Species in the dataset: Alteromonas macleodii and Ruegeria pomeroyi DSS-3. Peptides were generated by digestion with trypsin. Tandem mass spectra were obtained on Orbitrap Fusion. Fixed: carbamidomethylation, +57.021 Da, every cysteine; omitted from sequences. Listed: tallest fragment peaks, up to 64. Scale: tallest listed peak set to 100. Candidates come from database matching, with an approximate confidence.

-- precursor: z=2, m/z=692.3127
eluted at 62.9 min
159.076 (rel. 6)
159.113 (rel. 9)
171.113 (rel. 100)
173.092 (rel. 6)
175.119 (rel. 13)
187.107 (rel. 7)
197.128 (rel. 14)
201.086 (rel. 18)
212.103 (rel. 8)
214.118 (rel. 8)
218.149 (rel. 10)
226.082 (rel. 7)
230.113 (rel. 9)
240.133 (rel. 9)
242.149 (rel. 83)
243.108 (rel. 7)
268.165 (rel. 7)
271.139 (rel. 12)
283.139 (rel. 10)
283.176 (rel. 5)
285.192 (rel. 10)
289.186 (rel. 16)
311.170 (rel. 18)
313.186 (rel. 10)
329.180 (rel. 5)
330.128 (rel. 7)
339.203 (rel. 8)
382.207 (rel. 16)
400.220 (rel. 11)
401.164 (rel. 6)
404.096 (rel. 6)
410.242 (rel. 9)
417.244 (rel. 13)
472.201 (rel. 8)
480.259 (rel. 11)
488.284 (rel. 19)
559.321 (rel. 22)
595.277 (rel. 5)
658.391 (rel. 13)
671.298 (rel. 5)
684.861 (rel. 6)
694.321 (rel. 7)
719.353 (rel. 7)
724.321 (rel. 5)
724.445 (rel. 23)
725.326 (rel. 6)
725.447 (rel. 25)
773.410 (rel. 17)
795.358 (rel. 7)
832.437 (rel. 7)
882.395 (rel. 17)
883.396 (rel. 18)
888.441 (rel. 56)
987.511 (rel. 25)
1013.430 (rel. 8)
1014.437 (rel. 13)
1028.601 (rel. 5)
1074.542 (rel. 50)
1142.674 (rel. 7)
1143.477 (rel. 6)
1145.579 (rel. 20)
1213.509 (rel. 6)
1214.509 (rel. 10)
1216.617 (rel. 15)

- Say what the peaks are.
  175.119  y1
480.259  y4
595.277  y5
724.321  y6
795.358  y7
882.395  y8
1013.430  y9
1213.509  y11
171.113  b2
242.149  b3
883.396  y8 M+1

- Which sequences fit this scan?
  AVAEMSAEDYAAR [very strong]

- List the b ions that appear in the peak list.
  b2 and b3.